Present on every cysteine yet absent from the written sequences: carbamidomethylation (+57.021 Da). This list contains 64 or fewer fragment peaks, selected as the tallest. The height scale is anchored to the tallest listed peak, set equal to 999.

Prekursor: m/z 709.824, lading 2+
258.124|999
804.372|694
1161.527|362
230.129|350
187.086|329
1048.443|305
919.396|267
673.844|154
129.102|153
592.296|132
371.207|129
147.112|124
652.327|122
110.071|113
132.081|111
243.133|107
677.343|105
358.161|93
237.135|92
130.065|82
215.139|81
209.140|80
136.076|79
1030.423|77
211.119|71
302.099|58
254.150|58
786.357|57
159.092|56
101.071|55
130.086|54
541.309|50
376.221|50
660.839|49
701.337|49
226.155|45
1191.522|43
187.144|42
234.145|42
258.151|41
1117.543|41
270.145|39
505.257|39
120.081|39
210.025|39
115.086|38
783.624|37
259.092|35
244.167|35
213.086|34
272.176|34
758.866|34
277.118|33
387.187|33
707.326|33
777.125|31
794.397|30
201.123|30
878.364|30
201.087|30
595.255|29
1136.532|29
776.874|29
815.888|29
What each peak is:
- y1, 147.112
- y3, 376.221
- y4, 505.257
- y5, 592.296
- y6, 707.326
- y7, 804.372
- y8, 919.396
- y9, 1048.443
- y10, 1161.527
- b2, 258.124
- b3, 371.207
- y1-H2O, 129.102
- y1-NH3, 130.086
- y7-H2O, 786.357
- y9-H2O, 1030.423
- a2, 230.129
- internal DP, 213.086
- internal LE-CO, 215.139
- internal LE, 243.133
- internal LED, 358.161
- imm(Q), 101.071
- imm(W), 159.092
Peptide call: AWLEDPDSEQTK
Match probability: 99%
Could also be: none
Modified residues: none; Elemental formula: C61H91N15O24; Theoretical neutral mass: 1417.6361 Da; Intensity explained: 63%; Cleavages seen: 9 of 11; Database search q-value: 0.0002; Protein: Prolyl endopeptidase (PREP, P48147); Protein's organism: Homo sapiens; Precursor neutral mass: 1417.633 Da; Specificity: one end was not made by the enzyme; Residues whose order the peaks leave open: A1-W2, Q10-T11

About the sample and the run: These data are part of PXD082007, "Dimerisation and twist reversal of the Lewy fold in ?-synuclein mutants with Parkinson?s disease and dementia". Sample: Homo sapiens. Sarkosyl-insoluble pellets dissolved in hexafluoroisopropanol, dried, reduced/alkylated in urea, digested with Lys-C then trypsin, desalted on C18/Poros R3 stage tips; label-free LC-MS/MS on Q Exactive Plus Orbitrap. The peptides result from digestion with trypsin. Peptides were fragmented with HCD.